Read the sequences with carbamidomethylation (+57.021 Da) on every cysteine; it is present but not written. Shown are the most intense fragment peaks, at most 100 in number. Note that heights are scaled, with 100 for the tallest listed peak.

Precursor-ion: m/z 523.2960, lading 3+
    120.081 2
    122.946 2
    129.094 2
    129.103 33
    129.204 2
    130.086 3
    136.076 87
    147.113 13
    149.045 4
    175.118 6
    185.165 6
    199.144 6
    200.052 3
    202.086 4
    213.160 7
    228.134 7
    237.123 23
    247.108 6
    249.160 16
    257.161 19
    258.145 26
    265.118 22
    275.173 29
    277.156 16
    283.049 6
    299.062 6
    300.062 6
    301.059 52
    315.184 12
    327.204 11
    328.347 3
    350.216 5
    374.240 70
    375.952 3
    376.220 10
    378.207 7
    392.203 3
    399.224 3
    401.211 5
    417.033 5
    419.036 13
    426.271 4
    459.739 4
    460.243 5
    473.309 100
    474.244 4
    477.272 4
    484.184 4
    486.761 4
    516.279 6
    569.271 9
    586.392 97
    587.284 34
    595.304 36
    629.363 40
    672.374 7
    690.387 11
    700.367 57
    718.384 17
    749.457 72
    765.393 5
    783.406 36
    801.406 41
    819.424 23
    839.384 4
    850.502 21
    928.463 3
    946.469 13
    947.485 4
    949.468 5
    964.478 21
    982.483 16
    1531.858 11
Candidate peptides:
1. EYKPSLTYIVVQK, 99%
PTMs: none
Chemical formula: C74H118N16O21
Calculated mass: 1566.8657 Da
Precursor error: +0.3 ppm
Source protein: Piwi-like protein Ago3 (LOC113491833, A0A7E5V964)
Location: 799-811
Organism: Trichoplusia ni
Neutral mass: 1566.866 Da
Peaks accounted for: 129.10 is y1-18, 130.09 is y1-17, 136.08 is immonium Y, 147.11 is y1, 185.17 is internal IV-28, 199.14 is internal VV, 213.16 is internal IV, 228.13 is internal VQ, 249.16 is internal YI-28, 257.16 is y2-18, 258.15 is y2-17, 265.12 is a2, 275.17 is y2, 277.16 is internal YI, 327.20 is internal VVQ, 374.24 is y3, 399.22 is internal PSLT, 401.21 is b7-18^2+, 426.27 is internal KPSL, 473.31 is y4, 477.27 is internal TYIV, 586.39 is y5, 587.28 is b5-18, 690.39 is a6, 700.37 is b6-18, 718.38 is b6, 749.46 is y6, 801.41 is b7-18, 819.42 is b7, 850.50 is y7, 964.48 is b8-18, 982.48 is b8

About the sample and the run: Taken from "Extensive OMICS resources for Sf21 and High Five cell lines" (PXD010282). The study's record names Spodoptera frugiperda and Trichoplusia ni. Sample details: strain: High Five; material: cells; extract: tryptic peptides, high pH reversed-phase prefractionated; method: MaxQuant Andromeda peak list, HCD FTMS. The proteins were cleaved with trypsin. Fragments with a clear isotope pattern were recalculated as singly charged ions.